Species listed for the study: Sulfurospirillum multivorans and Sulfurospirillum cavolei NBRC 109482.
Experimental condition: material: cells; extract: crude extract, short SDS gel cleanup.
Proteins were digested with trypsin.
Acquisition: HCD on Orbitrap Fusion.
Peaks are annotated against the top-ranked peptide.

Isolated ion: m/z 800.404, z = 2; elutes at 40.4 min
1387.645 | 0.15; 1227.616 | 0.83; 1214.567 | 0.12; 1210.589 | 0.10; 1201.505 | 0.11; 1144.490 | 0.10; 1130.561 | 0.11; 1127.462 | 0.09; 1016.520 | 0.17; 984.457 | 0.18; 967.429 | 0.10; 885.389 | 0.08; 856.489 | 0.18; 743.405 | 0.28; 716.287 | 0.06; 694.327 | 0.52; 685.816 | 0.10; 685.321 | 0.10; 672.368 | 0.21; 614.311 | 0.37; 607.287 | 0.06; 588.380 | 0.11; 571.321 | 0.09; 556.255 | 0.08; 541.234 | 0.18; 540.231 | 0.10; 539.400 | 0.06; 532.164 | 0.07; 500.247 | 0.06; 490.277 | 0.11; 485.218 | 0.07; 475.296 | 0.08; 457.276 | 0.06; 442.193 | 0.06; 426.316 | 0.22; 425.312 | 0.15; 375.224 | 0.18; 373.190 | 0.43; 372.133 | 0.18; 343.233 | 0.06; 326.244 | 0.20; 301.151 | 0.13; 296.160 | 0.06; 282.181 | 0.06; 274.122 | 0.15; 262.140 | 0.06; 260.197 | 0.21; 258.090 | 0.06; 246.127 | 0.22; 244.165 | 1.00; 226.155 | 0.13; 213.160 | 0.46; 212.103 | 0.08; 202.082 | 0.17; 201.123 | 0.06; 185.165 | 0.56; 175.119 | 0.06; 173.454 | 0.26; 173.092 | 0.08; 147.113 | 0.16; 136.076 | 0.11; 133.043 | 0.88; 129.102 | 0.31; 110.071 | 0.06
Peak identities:
m/z 147.113: y1 +K
m/z 244.165: y2 +P
m/z 343.233: y3 +V
m/z 457.276: y4 +N
m/z 571.321: y5 +N
m/z 672.368: y6 +T
m/z 743.405: y7 +A
m/z 856.489: y8 +L
m/z 1016.520: y9 +C[Carbamidomethyl]
m/z 1130.561: y10 +N
m/z 1227.616: y11 +P
m/z 614.311: y11++
m/z 1387.645: y12 +C[Carbamidomethyl]
m/z 694.327: y12++
m/z 213.160: b2 +VI
m/z 373.190: b3 +C[Carbamidomethyl]
m/z 129.102: y1-H2O
m/z 226.155: y2-H2O
m/z 500.247: y9-NH3++
m/z 1210.589: y11-NH3
m/z 685.321: y12-H2O++
m/z 685.816: y12-NH3++
m/z 185.165: a2
m/z 173.092: int(AT)
m/z 212.103: int(PN)
m/z 246.127: int(IC[Carbamidomethyl]-CO)
m/z 258.090: int(C[Carbamidomethyl]P)
m/z 274.122: int(IC[Carbamidomethyl])
m/z 372.133: int(C[Carbamidomethyl]PN)
m/z 485.218: int(IC[Carbamidomethyl]PN)
m/z 532.164: int(C[Carbamidomethyl]PNC[Carbamidomethyl])
m/z 556.255: int(PNC[Carbamidomethyl]LA)
m/z 133.043: imm. C(cam)
Candidate peptides: {"VIC[Carbamidomethyl]PNC[Carbamidomethyl]LATNNVPK": 0.99}
Modified residues: carbamidomethylation on C3 and carbamidomethylation on C6
Molecular formula: C67H114N20O21S2
Explained intensity: 70%
Backbone bonds with an ion: 12 of 13
Observed mass: 1598.793 Da